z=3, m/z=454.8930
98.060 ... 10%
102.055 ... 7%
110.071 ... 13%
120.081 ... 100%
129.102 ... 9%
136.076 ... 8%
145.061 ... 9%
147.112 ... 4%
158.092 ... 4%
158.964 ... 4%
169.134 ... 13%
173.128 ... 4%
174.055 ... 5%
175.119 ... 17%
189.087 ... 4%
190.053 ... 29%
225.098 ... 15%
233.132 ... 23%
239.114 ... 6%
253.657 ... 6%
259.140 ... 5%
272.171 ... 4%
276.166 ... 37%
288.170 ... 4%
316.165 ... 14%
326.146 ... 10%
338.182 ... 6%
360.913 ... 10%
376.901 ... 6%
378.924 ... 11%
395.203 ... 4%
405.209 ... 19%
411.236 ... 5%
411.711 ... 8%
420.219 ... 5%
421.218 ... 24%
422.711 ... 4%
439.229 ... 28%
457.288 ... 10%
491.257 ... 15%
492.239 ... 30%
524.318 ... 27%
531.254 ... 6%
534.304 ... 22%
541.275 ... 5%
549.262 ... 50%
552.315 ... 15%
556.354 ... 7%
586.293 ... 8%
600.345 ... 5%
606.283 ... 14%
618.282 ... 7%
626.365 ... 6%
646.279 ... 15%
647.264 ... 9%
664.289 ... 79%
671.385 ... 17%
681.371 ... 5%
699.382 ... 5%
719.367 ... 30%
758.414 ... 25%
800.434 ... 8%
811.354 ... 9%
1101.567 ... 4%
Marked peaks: [(175.119, "y1"), (276.166, "y2"), (405.209, "y3"), (492.239, "y4"), (549.262, "y5"), (664.289, "y6"), (811.354, "y7"), (338.182, "b3"), (439.229, "b4"), (552.315, "b5"), (699.382, "b6"), (158.092, "y1-17"), (259.140, "y2-17"), (531.254, "y5-18"), (646.279, "y6-18"), (647.264, "y6-17"), (421.218, "b4-18"), (534.304, "b5-18"), (681.371, "b6-18"), (173.128, "a2"), (411.236, "a4"), (524.318, "a5"), (671.385, "a6"), (145.061, "internal GS"), (225.098, "internal SH"), (239.114, "internal HT"), (326.146, "internal SHT"), (102.055, "imm(E)"), (110.071, "imm(H)"), (120.081, "imm(F)")]
Best candidate: ISHTLFN(+0.98)GSETR - near certain, 99%
Modifications: deamidation on N7
Theoretical neutral mass: 1361.6575 Da
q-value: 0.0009
Source protein: Uncharacterized protein (NCAV_0931, A0A2K5AR33)
Protein positions: 64-75
Taxon: Candidatus Nitrosocaldus
Measured neutral mass: 1361.657 Da

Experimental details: Species of origin: Candidatus Nitrosocaldus cavascurensis. Cleaved with trypsin. The instrument in this experiment was Q Exactive HF. Note that fragments of known charge are reported as if singly charged.